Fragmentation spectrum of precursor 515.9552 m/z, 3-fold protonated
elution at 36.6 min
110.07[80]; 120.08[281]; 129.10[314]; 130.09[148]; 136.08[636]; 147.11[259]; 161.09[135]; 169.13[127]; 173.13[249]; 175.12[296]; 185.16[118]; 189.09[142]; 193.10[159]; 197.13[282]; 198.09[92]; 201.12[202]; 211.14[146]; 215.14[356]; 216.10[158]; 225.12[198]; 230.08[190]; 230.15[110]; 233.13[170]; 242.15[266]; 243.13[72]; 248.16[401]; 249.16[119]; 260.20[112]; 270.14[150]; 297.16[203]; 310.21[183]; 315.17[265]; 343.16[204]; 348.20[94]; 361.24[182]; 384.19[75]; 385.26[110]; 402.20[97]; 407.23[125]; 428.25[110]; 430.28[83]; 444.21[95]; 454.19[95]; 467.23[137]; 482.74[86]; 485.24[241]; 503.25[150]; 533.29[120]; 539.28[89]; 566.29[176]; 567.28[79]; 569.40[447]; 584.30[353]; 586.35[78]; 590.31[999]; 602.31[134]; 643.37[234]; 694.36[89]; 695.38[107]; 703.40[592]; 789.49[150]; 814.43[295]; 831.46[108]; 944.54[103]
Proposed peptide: TSVNTVIQIGGDITK [99%]
PTMs: none; Theoretical neutral mass: 1544.8410 Da; Bond coverage: 11 of 14; Source protein: Cell division protein FtsZ (ftsZ, B6ELH1); Protein's organism: Aliivibrio salmonicida; Precursor neutral mass: 1544.844 Da
Peaks accounted for: 590.31 -> y6, 703.40 -> y7, 248.16 -> y2, 584.30 -> b6-H2O, 129.10 -> y1-H2O, 814.43 -> y8-NH3, 315.17 -> internal VNT, 147.11 -> y1, 485.24 -> b5-H2O, 343.16 -> internal IGGD, 297.16 -> internal VNT-H2O, 230.08 -> internal GGD, 361.24 -> y3, 270.14 -> b3-H2O, 503.25 -> b5, 130.09 -> y1-NH3, 189.09 -> b2, 161.09 -> a2, 602.31 -> b6, 407.23 -> y8-H2O^2, 533.29 -> y5, 428.25 -> internal NTVI, 230.15 -> y2-H2O, 831.46 -> y8, 944.54 -> y9, 402.20 -> b4, 384.19 -> b4-H2O

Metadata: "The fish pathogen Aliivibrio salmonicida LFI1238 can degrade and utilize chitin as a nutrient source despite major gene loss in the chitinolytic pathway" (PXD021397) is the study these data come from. organism=Aliivibrio salmonicida LFI1238. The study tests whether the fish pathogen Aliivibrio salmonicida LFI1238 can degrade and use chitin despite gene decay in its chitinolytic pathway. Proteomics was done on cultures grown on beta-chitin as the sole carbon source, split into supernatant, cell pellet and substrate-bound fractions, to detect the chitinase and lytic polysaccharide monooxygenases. Sample details: strain: LFI1238; medium: minimal medium with 1% beta-chitin as sole carbon source; time: mid-exponential phase. Digested with trypsin. Instrument = Q Exactive; fragmentation = HCD.